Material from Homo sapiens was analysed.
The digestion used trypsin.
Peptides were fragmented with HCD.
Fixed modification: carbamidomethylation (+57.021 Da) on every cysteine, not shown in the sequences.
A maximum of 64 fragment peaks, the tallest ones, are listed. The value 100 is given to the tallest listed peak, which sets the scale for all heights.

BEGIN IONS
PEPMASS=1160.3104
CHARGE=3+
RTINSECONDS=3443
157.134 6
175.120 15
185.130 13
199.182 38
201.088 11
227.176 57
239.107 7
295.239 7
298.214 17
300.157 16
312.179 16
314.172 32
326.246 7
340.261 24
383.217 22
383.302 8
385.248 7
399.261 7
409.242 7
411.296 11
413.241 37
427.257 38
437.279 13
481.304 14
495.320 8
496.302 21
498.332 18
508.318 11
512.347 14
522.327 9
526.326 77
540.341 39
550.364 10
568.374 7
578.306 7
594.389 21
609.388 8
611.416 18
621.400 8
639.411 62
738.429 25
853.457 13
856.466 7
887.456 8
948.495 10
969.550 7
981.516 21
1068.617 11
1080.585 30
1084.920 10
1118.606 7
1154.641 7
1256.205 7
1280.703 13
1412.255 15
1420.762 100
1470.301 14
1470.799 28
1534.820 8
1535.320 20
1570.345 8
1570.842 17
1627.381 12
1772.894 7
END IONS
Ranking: {"ILLAEVPTMAVEKVLVYNNTSIVQDEILAHR": "99%"}
Molecular formula: C156H260N40O47S | Calculated monoisotopic mass: 3477.8905 Da | Precursor mass error: +5.4 ppm | Backbone bonds with an ion: 16 of 30 | Protein: DNA-directed RNA polymerases I and III subunit RPAC1 (POLR1C, O15160) | Protein positions: 79-109 | Taxon: Homo sapiens | Neutral mass: 3477.909 Da | Residues whose order the peaks leave open: P7-V16, Y17-T20, S21-I22
Interpreted peaks: y25(2+) 1420.762, b6 639.411, b2 227.176, b5 540.341, a2 199.182, int. LLAE 427.257, int. LAEV 413.241, int. LAE 314.172, y9 1080.585, y26(2+) iso1 1470.799, y6 738.429, b3 340.261, y3 383.217, y8 981.516, y4 496.302, y27(2+) iso1 1535.320, a6 611.416, y28(2+) iso1 1570.842, int. LLA 298.214, int. AEV 300.157, y2 312.179, y25-17(2+) 1412.255, y1 175.120, y26(2+) 1470.301, a5 512.347, int. LA 185.130, y11 1280.703, y7 853.457, int. AE 201.088, b4 411.296, y29(3+) 1084.920, b5-18 522.327, y5 609.388, b6-18 621.400, y27(2+) 1534.820, y28(2+) 1570.345, a4 383.302, y15 1772.894, precursor-17(3+) 1154.641, int. LA-28 157.134